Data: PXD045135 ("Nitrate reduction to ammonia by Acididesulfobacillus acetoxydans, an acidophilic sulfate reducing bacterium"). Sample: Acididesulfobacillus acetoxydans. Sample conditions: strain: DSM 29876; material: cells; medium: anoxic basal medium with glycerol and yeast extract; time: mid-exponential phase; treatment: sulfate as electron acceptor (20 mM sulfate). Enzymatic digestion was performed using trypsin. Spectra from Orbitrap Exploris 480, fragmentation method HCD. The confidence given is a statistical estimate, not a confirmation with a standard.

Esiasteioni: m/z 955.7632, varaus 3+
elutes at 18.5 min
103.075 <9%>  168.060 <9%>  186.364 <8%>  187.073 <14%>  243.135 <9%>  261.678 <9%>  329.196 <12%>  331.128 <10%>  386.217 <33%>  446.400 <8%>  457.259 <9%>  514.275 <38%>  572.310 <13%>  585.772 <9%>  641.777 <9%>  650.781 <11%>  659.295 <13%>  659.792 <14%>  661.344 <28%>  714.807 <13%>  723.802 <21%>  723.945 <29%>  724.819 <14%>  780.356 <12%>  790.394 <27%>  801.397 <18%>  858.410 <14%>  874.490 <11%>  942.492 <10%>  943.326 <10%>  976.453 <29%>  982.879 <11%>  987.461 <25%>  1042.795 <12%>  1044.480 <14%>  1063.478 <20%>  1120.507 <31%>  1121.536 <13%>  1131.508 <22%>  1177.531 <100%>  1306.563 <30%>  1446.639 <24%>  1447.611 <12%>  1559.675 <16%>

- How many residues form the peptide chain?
  29 residues.

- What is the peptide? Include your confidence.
  SRLSQNDGEGSGEELEGGSGEEFGAGPGR
Assignment confidence: confident

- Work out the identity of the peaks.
  187.073 -> GE internal, 243.135 -> EL internal, 329.196 -> y3, 331.128 -> GEGS internal, 386.217 -> y4, 457.259 -> y5, 514.275 -> y6, 572.310 -> b5, 650.781 -> b13-NH3++, 659.295 -> b13++, 659.792 -> b13++ isotope, 661.344 -> y7, 714.807 -> b14-H2O++, 723.802 -> b14++, 780.356 -> b15++, 790.394 -> y8, 801.397 -> b7, 858.410 -> b8, 976.453 -> y10, 987.461 -> b9, 1044.480 -> b10, 1063.478 -> y11, 1120.507 -> y12, 1131.508 -> b11, 1177.531 -> y13, 1306.563 -> y14, 1559.675 -> b15

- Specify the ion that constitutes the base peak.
  The peak at m/z 1177.531 is assigned to y13, which represents the last 13 residues (GGSGEEFGAGPGR), charge 1+.

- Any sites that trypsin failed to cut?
  The sequence shows 1: after R2.

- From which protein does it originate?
  Imidazoleglycerol-phosphate dehydratase (hisB, A0A8S0W4G6), residues 76 to 104.